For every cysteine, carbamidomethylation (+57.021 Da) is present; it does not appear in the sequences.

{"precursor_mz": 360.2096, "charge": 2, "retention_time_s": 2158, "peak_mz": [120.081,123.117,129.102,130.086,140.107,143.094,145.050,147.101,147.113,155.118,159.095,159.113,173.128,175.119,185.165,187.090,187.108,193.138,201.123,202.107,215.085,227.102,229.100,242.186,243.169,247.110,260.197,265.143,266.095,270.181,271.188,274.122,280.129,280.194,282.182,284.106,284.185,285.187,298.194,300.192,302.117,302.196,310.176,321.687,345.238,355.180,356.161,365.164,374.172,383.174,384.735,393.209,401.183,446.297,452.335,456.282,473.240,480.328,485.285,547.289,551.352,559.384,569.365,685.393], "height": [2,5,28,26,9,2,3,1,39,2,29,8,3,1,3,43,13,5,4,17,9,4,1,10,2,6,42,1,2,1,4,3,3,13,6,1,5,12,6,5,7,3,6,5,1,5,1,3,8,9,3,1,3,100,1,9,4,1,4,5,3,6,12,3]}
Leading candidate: CLSVLK [moderate]; or CISVLK [very low]
Peaks accounted for, taking the likeliest candidate: y1-H2O = 129.102, y1-NH3 = 130.086, y1 = 147.113, int(SV-CO) = 159.113, int(LS-CO) = 173.128, int(SV) = 187.108, int(LS) = 201.123, y2-H2O = 242.186, y2-NH3 = 243.169, y2 = 260.197, y5-H2O++ = 271.188, b2 = 274.122, y5++ = 280.194, int(LSV-H2O) = 282.182, int(LSV) = 300.192, y4 = 446.297, y5 = 559.384

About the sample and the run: This sample is of Homo sapiens origin. Digestion: trypsin. Fragmented using HCD.